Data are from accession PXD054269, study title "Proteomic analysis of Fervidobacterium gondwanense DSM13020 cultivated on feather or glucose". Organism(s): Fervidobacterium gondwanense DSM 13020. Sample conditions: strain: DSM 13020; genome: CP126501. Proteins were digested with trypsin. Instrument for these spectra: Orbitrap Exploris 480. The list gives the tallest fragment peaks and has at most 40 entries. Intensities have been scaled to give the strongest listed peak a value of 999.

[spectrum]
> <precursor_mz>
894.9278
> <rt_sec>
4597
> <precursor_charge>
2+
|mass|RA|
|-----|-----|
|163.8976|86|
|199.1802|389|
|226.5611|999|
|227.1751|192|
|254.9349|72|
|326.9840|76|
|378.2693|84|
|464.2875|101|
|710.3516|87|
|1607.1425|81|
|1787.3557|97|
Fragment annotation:
- a2, 199.18
- b2, 227.18
- y4, 464.29
- y6, 710.35
Putative peptide: ILTSGDNYNTMDGLFK
Estimated confidence: 60%